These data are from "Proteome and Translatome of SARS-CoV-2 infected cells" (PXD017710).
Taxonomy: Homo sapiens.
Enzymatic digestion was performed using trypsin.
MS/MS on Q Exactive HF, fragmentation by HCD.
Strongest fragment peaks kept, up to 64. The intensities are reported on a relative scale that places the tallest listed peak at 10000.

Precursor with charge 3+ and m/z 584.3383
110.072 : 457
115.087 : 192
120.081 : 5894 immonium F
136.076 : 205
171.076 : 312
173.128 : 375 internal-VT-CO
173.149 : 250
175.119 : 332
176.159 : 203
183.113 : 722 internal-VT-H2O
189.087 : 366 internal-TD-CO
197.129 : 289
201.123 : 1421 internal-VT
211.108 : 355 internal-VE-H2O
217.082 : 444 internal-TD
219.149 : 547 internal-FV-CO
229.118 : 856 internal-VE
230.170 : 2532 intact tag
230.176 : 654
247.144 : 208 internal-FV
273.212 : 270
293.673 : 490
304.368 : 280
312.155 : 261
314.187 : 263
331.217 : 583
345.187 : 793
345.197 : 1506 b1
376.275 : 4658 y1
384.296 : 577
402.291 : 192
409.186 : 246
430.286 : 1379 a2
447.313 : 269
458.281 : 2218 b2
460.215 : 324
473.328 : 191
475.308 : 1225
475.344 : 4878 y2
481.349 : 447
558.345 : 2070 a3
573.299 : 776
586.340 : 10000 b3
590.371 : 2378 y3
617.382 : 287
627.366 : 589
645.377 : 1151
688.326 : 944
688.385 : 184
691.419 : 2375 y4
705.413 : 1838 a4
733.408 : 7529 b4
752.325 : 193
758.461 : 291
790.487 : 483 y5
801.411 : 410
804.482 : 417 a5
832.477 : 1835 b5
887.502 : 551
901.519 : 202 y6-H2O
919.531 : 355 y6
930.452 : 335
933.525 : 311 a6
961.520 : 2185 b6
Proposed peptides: {"(tmt)-DLQFVEVTDVK(tmt)": "very high"}
Modified residues: a TMT 6/10/11-plex tag on the N-terminus and a TMT 6/10/11-plex tag on K11
Chemical formula: C74[13C]8H133N15[15N]2O24
Monoisotopic mass: 1749.9918 Da
Intensity explained: 80%
Bond coverage: 10 of 10
Neutral mass: 1749.993 Da
Residues whose order the peaks leave open: none
Probably co-isolated: (tmt)-TVQSLEIDLDSM(ox)R, 3+, precursor 584.64. Ions: 175.119 [y1], 409.186 [y3], 645.377 [b4], 752.325 [y6], 758.461 [b5], 887.502 [b6]